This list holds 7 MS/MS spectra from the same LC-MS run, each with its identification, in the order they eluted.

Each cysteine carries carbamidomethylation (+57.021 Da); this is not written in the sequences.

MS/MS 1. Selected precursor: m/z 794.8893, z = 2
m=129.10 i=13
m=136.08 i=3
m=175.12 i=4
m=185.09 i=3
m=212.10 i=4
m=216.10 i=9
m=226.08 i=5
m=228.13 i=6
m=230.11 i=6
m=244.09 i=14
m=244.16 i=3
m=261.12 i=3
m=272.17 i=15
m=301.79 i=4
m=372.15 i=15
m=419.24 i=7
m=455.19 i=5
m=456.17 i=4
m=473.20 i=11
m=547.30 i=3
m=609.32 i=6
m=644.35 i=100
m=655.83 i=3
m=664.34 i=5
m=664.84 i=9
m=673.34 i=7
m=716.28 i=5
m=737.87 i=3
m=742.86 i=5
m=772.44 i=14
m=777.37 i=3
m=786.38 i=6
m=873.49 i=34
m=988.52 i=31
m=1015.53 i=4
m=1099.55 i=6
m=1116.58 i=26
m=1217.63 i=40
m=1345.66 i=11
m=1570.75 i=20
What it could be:
1. NEQTQDTKPQFPR 0.99
Precursor error: -0.1 ppm | Taxon: Sordaria macrospora | Precursor neutral mass: 1587.764 Da | Residues whose order the peaks leave open: none
Ions assigned:
m=129.10 i=13 "none"
m=136.08 i=3 "none"
m=175.12 i=4 "y_1"
m=185.09 i=3 "none"
m=212.10 i=4 "internal QT-H2O"
m=216.10 i=9 "a_2"
m=226.08 i=5 "b_2-H2O"
m=228.13 i=6 "none"
m=230.11 i=6 "internal QT"
m=244.09 i=14 "b_2"
m=244.16 i=3 "none"
m=261.12 i=3 "none"
m=272.17 i=15 "y_2"
m=301.79 i=4 "none"
m=372.15 i=15 "b_3"
m=419.24 i=7 "y_3"
m=455.19 i=5 "b_4-H2O"
m=456.17 i=4 "b_4-NH3"
m=473.20 i=11 "b_4"
m=547.30 i=3 "y_4"
m=609.32 i=6 "y_10^2"
m=644.35 i=100 "y_5"
m=655.83 i=3 "none"
m=664.34 i=5 "y_11-H2O^2"
m=664.84 i=9 "y_11-NH3^2"
m=673.34 i=7 "y_11^2"
m=716.28 i=5 "b_6"
m=737.87 i=3 "y_12^2"
m=742.86 i=5 "none"
m=772.44 i=14 "y_6"
m=777.37 i=3 "none"
m=786.38 i=6 "precursor-NH3^2"
m=873.49 i=34 "y_7"
m=988.52 i=31 "y_8"
m=1015.53 i=4 "none"
m=1099.55 i=6 "y_9-NH3"
m=1116.58 i=26 "y_9"
m=1217.63 i=40 "y_10"
m=1345.66 i=11 "none"
m=1570.75 i=20 "none"

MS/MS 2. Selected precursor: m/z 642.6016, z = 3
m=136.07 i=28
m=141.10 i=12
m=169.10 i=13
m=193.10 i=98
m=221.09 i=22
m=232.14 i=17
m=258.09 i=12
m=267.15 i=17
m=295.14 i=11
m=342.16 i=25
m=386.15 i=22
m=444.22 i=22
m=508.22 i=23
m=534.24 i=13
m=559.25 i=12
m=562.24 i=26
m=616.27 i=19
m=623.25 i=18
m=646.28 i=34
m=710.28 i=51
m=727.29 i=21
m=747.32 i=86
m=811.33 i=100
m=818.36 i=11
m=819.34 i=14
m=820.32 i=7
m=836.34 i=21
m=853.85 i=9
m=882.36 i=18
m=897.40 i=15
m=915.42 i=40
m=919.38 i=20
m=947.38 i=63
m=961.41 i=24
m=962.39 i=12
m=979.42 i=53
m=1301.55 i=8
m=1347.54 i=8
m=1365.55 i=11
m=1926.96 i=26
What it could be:
1. GYFGHPCQPATSDM(ox)EGR 0.99
Precursor error: -0.1 ppm | Taxon: Sordaria macrospora | Precursor neutral mass: 1924.783 Da | Residues whose order the peaks leave open: G1-Y2, F3-H5, P6-Q8, M14-E15, G16-R17
Ions assigned:
m=136.07 i=28 "none"
m=141.10 i=12 "internal PA-CO"
m=169.10 i=13 "internal PA"
m=193.10 i=98 "a_2"
m=221.09 i=22 "b_2"
m=232.14 i=17 "y_2"
m=258.09 i=12 "internal PC"
m=267.15 i=17 "none"
m=295.14 i=11 "none"
m=342.16 i=25 "internal FGH"
m=386.15 i=22 "internal PCQ"
m=444.22 i=22 "y_4-CH4SO"
m=508.22 i=23 "y_4"
m=534.24 i=13 "a_5"
m=559.25 i=12 "y_5-CH4SO"
m=562.24 i=26 "b_5"
m=616.27 i=19 "none"
m=623.25 i=18 "y_5"
m=646.28 i=34 "y_6-CH4SO"
m=710.28 i=51 "y_6"
m=727.29 i=21 "none"
m=747.32 i=86 "y_7-CH4SO"
m=811.33 i=100 "y_7"
m=818.36 i=11 "y_8-CH4SO"
m=819.34 i=14 "none"
m=820.32 i=7 "none"
m=836.34 i=21 "none"
m=853.85 i=9 "none"
m=882.36 i=18 "y_8"
m=897.40 i=15 "none"
m=915.42 i=40 "y_9-CH4SO"
m=919.38 i=20 "none"
m=947.38 i=63 "b_8"
m=961.41 i=24 "y_9-H2O"
m=962.39 i=12 "y_9-NH3"
m=979.42 i=53 "y_9"
m=1301.55 i=8 "none"
m=1347.54 i=8 "y_12-NH3"
m=1365.55 i=11 "none"
m=1926.96 i=26 "none"

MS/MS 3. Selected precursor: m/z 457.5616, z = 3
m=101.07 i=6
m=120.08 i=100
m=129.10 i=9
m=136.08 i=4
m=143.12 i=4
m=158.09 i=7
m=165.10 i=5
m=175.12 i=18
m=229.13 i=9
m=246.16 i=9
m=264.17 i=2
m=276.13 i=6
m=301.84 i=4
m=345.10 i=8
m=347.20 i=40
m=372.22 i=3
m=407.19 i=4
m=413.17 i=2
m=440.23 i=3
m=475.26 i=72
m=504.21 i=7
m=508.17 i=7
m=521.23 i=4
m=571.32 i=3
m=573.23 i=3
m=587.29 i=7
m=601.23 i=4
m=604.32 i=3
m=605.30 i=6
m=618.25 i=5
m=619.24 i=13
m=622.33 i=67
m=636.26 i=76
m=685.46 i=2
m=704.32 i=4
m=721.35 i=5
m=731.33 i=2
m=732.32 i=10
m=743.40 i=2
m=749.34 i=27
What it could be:
1. KYDNDLFQTAR 0.99
Precursor error: +0.2 ppm | Precursor neutral mass: 1369.663 Da | Residues whose order the peaks leave open: K1-D3
Ions assigned:
m=101.07 i=6 "Q immonium"
m=120.08 i=100 "F immonium"
m=129.10 i=9 "none"
m=136.08 i=4 "Y immonium"
m=143.12 i=4 "none"
m=158.09 i=7 "y_1-NH3"
m=165.10 i=5 "y_3-H2O^2"
m=175.12 i=18 "y_1"
m=229.13 i=9 "y_2-NH3"
m=246.16 i=9 "y_2"
m=264.17 i=2 "a_2"
m=276.13 i=6 "internal FQ"
m=301.84 i=4 "none"
m=345.10 i=8 "internal DND"
m=347.20 i=40 "y_3"
m=372.22 i=3 "none"
m=407.19 i=4 "b_3"
m=413.17 i=2 "none"
m=440.23 i=3 "none"
m=475.26 i=72 "y_4"
m=504.21 i=7 "b_4-NH3"
m=508.17 i=7 "internal YDND"
m=521.23 i=4 "b_4"
m=571.32 i=3 "none"
m=573.23 i=3 "none"
m=587.29 i=7 "none"
m=601.23 i=4 "none"
m=604.32 i=3 "y_5-H2O"
m=605.30 i=6 "y_5-NH3"
m=618.25 i=5 "b_5-H2O"
m=619.24 i=13 "b_5-NH3"
m=622.33 i=67 "y_5"
m=636.26 i=76 "b_5"
m=685.46 i=2 "none"
m=704.32 i=4 "none"
m=721.35 i=5 "a_6"
m=731.33 i=2 "b_6-H2O"
m=732.32 i=10 "b_6-NH3"
m=743.40 i=2 "none"
m=749.34 i=27 "b_6"

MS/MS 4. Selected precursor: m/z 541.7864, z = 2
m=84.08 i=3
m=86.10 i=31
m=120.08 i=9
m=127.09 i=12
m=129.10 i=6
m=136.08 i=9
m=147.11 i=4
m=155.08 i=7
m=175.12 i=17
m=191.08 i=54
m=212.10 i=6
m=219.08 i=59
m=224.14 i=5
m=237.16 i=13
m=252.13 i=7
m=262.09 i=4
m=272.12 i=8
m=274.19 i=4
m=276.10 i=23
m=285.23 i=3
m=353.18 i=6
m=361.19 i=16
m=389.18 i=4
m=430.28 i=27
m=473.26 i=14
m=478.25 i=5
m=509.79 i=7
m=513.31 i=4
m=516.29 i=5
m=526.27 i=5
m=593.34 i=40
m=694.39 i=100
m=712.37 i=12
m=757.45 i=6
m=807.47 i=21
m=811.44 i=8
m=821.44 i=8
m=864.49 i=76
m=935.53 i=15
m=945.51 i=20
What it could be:
1. M(ox)AGITYGVVR 0.99
Precursor error: -0.7 ppm | Taxon: Sordaria macrospora | Precursor neutral mass: 1081.558 Da | Residues whose order the peaks leave open: G7-V8
Ions assigned:
m=84.08 i=3 "none"
m=86.10 i=31 "L/I immonium"
m=120.08 i=9 "none"
m=127.09 i=12 "none"
m=129.10 i=6 "none"
m=136.08 i=9 "Y immonium"
m=147.11 i=4 "none"
m=155.08 i=7 "b_2-CH4SO"
m=175.12 i=17 "y_1"
m=191.08 i=54 "a_2"
m=212.10 i=6 "b_3-CH4SO"
m=219.08 i=59 "b_2"
m=224.14 i=5 "none"
m=237.16 i=13 "none"
m=252.13 i=7 "none"
m=262.09 i=4 "none"
m=272.12 i=8 "none"
m=274.19 i=4 "y_2"
m=276.10 i=23 "b_3"
m=285.23 i=3 "none"
m=353.18 i=6 "none"
m=361.19 i=16 "a_4"
m=389.18 i=4 "b_4"
m=430.28 i=27 "y_4"
m=473.26 i=14 "none"
m=478.25 i=5 "none"
m=509.79 i=7 "precursor-CH4SO^2"
m=513.31 i=4 "none"
m=516.29 i=5 "none"
m=526.27 i=5 "none"
m=593.34 i=40 "y_5"
m=694.39 i=100 "y_6"
m=712.37 i=12 "none"
m=757.45 i=6 "none"
m=807.47 i=21 "y_7"
m=811.44 i=8 "none"
m=821.44 i=8 "none"
m=864.49 i=76 "y_8"
m=935.53 i=15 "y_9"
m=945.51 i=20 "none"

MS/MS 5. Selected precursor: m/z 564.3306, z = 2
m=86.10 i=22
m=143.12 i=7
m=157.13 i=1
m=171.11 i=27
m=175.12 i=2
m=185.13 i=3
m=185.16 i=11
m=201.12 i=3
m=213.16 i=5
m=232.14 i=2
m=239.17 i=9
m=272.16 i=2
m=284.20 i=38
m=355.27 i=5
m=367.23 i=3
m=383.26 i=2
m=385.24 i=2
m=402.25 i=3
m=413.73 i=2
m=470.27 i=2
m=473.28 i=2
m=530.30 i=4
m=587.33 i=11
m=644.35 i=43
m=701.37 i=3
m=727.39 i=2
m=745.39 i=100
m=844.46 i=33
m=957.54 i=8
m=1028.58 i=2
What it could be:
1. VALVTGGGAGIGR 0.99
Precursor error: +0.7 ppm | Taxon: Sordaria macrospora | Precursor neutral mass: 1126.647 Da | Residues whose order the peaks leave open: G10-I11
Ions assigned:
m=86.10 i=22 "L/I immonium"
m=143.12 i=7 "a_2"
m=157.13 i=1 "internal AL-CO"
m=171.11 i=27 "b_2"
m=175.12 i=2 "y_1"
m=185.13 i=3 "internal AL"
m=185.16 i=11 "internal LV-CO"
m=201.12 i=3 "internal VT"
m=213.16 i=5 "internal LV"
m=232.14 i=2 "y_2"
m=239.17 i=9 "none"
m=272.16 i=2 "none"
m=284.20 i=38 "b_3"
m=355.27 i=5 "a_4"
m=367.23 i=3 "none"
m=383.26 i=2 "b_4"
m=385.24 i=2 "internal ALVT"
m=402.25 i=3 "y_4"
m=413.73 i=2 "y_10-H2O^2"
m=470.27 i=2 "y_11-H2O^2"
m=473.28 i=2 "y_5"
m=530.30 i=4 "y_6"
m=587.33 i=11 "y_7"
m=644.35 i=43 "y_8"
m=701.37 i=3 "none"
m=727.39 i=2 "y_9-H2O"
m=745.39 i=100 "y_9"
m=844.46 i=33 "y_10"
m=957.54 i=8 "y_11"
m=1028.58 i=2 "y_12"

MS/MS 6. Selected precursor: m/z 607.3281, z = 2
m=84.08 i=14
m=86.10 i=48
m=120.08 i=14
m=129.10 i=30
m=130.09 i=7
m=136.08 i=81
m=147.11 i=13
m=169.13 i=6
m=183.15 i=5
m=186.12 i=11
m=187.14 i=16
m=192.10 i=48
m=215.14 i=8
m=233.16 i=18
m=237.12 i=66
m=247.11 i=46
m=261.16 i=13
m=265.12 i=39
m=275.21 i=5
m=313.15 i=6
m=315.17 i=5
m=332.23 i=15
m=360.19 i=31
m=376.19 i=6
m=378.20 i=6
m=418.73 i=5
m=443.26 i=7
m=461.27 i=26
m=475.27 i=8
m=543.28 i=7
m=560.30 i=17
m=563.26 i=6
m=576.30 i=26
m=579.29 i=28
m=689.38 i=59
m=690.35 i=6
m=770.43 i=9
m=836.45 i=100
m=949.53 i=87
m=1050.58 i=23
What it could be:
1. YTLFLDEGKK 0.99
Precursor error: +2.1 ppm | Taxon: Sordaria macrospora | Precursor neutral mass: 1212.642 Da | Residues whose order the peaks leave open: none
Ions assigned:
m=84.08 i=14 "K-NH3 immonium"
m=86.10 i=48 "L/I immonium"
m=120.08 i=14 "F immonium"
m=129.10 i=30 "y_1-H2O"
m=130.09 i=7 "y_1-NH3"
m=136.08 i=81 "Y immonium"
m=147.11 i=13 "y_1"
m=169.13 i=6 "none"
m=183.15 i=5 "none"
m=186.12 i=11 "internal GK"
m=187.14 i=16 "internal TL-CO"
m=192.10 i=48 "none"
m=215.14 i=8 "internal TL"
m=233.16 i=18 "internal LF-CO"
m=237.12 i=66 "a_2"
m=247.11 i=46 "b_2-H2O"
m=261.16 i=13 "internal LF"
m=265.12 i=39 "b_2"
m=275.21 i=5 "y_2"
m=313.15 i=6 "none"
m=315.17 i=5 "internal EGK"
m=332.23 i=15 "y_3"
m=360.19 i=31 "b_3-H2O"
m=376.19 i=6 "internal FLD"
m=378.20 i=6 "b_3"
m=418.73 i=5 "y_7^2"
m=443.26 i=7 "y_4-H2O"
m=461.27 i=26 "y_4"
m=475.27 i=8 "y_8^2"
m=543.28 i=7 "none"
m=560.30 i=17 "none"
m=563.26 i=6 "none"
m=576.30 i=26 "y_5"
m=579.29 i=28 "none"
m=689.38 i=59 "y_6"
m=690.35 i=6 "none"
m=770.43 i=9 "none"
m=836.45 i=100 "y_7"
m=949.53 i=87 "y_8"
m=1050.58 i=23 "y_9"

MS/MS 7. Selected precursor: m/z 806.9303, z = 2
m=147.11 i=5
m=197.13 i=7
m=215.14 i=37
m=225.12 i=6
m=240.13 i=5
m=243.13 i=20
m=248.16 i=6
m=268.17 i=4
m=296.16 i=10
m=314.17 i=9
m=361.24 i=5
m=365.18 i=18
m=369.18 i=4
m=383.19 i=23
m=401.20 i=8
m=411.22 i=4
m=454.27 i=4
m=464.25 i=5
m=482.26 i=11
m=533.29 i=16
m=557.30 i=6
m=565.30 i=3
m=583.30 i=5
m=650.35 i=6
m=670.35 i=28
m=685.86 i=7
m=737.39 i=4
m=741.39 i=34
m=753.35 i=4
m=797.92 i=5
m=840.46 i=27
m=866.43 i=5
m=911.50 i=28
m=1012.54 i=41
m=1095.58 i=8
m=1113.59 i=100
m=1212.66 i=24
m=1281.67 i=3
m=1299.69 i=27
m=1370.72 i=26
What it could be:
1. EIASVTTAVAHGDLTK 0.99
Precursor error: -0.5 ppm | Precursor neutral mass: 1611.846 Da | Residues whose order the peaks leave open: E1-I2, G12-D13
Ions assigned:
m=147.11 i=5 "y_1"
m=197.13 i=7 "none"
m=215.14 i=37 "a_2"
m=225.12 i=6 "b_2-H2O"
m=240.13 i=5 "none"
m=243.13 i=20 "b_2"
m=248.16 i=6 "y_2"
m=268.17 i=4 "none"
m=296.16 i=10 "b_3-H2O"
m=314.17 i=9 "b_3"
m=361.24 i=5 "y_3"
m=365.18 i=18 "none"
m=369.18 i=4 "none"
m=383.19 i=23 "b_4-H2O"
m=401.20 i=8 "b_4"
m=411.22 i=4 "none"
m=454.27 i=4 "none"
m=464.25 i=5 "none"
m=482.26 i=11 "b_5-H2O"
m=533.29 i=16 "y_5"
m=557.30 i=6 "y_11^2"
m=565.30 i=3 "none"
m=583.30 i=5 "b_6-H2O"
m=650.35 i=6 "y_13^2"
m=670.35 i=28 "y_6"
m=685.86 i=7 "y_14^2"
m=737.39 i=4 "none"
m=741.39 i=34 "y_7"
m=753.35 i=4 "none"
m=797.92 i=5 "precursor-H2O^2"
m=840.46 i=27 "y_8"
m=866.43 i=5 "none"
m=911.50 i=28 "y_9"
m=1012.54 i=41 "y_10"
m=1095.58 i=8 "y_11-H2O"
m=1113.59 i=100 "y_11"
m=1212.66 i=24 "y_12"
m=1281.67 i=3 "y_13-H2O"
m=1299.69 i=27 "y_13"
m=1370.72 i=26 "y_14"

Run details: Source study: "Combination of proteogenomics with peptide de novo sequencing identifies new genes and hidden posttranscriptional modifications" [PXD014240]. Taxonomy: Sordaria macrospora. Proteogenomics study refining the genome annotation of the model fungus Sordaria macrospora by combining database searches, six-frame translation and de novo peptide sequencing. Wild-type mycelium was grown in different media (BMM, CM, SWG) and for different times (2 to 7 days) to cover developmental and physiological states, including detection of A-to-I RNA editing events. Experimental condition: strain: R19027 (wild type); genotype: wild type; genome: PRJNA391581; material: mycelium; time: 7 days; medium: BMM liquid medium; method: trypsin digestion, pH 8. Digestion was done with trypsin.